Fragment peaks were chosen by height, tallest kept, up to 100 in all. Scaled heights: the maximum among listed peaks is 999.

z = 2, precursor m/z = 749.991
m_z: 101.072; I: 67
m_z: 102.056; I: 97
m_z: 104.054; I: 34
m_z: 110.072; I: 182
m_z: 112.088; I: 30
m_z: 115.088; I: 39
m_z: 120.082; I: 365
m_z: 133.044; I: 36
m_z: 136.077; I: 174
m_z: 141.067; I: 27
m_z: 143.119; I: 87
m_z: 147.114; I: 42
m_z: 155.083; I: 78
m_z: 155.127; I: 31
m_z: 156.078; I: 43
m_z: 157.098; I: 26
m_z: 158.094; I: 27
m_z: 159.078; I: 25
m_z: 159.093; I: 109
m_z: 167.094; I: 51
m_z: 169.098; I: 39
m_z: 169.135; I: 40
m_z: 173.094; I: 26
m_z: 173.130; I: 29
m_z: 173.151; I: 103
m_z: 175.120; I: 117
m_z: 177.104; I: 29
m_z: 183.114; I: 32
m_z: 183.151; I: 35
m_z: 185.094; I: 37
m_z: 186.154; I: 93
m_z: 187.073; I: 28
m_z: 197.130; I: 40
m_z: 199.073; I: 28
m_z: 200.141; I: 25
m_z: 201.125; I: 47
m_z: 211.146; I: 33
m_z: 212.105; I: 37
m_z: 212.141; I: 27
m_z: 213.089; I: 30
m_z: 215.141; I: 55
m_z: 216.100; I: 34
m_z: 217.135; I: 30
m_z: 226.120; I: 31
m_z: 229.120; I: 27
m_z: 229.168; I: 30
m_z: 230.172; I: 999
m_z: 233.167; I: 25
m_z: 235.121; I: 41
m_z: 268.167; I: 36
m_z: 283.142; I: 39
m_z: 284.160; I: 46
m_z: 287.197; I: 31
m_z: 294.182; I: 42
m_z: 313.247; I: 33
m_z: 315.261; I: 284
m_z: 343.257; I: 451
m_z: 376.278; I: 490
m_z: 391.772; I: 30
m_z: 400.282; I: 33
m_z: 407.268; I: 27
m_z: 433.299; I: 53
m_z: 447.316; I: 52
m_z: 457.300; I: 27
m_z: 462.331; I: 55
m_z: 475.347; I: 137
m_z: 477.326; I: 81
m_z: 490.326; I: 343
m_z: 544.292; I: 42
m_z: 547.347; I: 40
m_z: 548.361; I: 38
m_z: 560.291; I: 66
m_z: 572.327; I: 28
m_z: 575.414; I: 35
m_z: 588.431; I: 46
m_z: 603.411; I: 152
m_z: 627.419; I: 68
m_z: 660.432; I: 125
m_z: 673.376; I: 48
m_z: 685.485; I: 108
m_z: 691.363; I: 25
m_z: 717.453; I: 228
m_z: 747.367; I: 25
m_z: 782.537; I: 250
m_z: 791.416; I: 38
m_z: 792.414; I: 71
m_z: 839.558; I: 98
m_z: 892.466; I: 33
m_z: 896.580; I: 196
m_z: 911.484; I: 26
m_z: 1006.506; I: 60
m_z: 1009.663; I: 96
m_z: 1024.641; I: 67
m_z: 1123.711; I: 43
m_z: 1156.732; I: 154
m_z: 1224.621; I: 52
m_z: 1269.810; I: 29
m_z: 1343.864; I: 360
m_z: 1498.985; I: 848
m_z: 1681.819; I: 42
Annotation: cleaved tag = 230.17, prec = 1498.99, y1 = 376.28, b1 = 343.26, immonium F = 120.08, b2 = 490.33, a1 = 315.26, y5 = 782.54, b5 = 717.45, y7 = 896.58, y9 = 1156.73, b3 = 603.41, y2 = 475.35, b4 = 660.43, y4 = 685.49, y6 = 839.56, y8 = 1009.66, b8 = 1024.64, a2 = 462.33, y3 = 588.43, b9 = 1123.71, internal-GGP = 212.11, a3 = 575.41, y5 2+ = 391.77, internal-PPLV = 407.27
Best hit: [TMT6plex]-IFLGGPPLVK[TMT6plex], almost certain, 99%
Modified residues: a TMT 6/10/11-plex tag on the N-terminus and a TMT 6/10/11-plex tag on K10 | Elemental formula: C68[13C]8H125N13[15N]2O15 | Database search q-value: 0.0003 | Specificity: one end was not made by the enzyme

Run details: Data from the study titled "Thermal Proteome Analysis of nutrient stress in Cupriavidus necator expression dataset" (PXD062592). Sample organism: Cupriavidus necator H16. Experimental condition: strain: H16; material: cells. Cleavage enzyme: trypsin. What were the spectra measured on? Q Exactive. Charge deconvolution was applied to those fragments whose charge was readable.